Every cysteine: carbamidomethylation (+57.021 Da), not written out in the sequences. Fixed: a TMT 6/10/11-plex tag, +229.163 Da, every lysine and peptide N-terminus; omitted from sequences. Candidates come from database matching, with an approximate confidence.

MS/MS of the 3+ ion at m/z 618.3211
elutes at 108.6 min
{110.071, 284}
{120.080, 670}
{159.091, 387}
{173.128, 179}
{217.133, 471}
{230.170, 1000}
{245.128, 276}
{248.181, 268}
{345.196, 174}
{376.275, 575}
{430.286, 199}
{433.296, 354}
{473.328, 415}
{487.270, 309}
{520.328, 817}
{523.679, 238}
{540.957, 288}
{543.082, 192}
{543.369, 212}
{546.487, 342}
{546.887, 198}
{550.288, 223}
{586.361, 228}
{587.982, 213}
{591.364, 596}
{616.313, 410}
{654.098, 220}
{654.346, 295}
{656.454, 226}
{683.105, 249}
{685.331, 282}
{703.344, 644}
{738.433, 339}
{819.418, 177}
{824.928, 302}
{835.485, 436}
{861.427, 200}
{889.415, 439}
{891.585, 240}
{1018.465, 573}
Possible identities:
* AADESWEPFASGK (confident, 99%)
Modifications: only the fixed ones | Calculated monoisotopic mass: 1851.9409 Da | Bonds covered: 10 of 12 | Source protein: Transthyretin (TTR, M3WEV9) | Taxon: Felis catus | Order not fixed by the main ion series: A1-D3
Peak assignments:
{110.071, 284} unknown
{120.080, 670} immonium F
{159.091, 387} immonium W
{173.128, 179} unknown
{217.133, 471} PF-CO internal
{230.170, 1000} intact tag
{245.128, 276} PF internal
{248.181, 268} unknown
{345.196, 174} unknown
{376.275, 575} y_1
{430.286, 199} unknown
{433.296, 354} y_2
{473.328, 415} unknown
{487.270, 309} b_3
{520.328, 817} y_3
{523.679, 238} unknown
{540.957, 288} unknown
{543.082, 192} unknown
{543.369, 212} unknown
{546.487, 342} unknown
{546.887, 198} unknown
{550.288, 223} unknown
{586.361, 228} unknown
{587.982, 213} unknown
{591.364, 596} y_4
{616.313, 410} b_4
{654.098, 220} unknown
{654.346, 295} unknown
{656.454, 226} unknown
{683.105, 249} unknown
{685.331, 282} b_5-H2O
{703.344, 644} b_5
{738.433, 339} y_5
{819.418, 177} unknown
{824.928, 302} unknown
{835.485, 436} y_6
{861.427, 200} a_6
{889.415, 439} b_6
{891.585, 240} unknown
{1018.465, 573} b_7

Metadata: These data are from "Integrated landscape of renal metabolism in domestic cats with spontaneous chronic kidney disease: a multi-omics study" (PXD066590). Material from Felis catus was analysed. Sample details: material: kidney medulla. Digestion enzyme: trypsin. Acquisition was done on Orbitrap Fusion Lumos.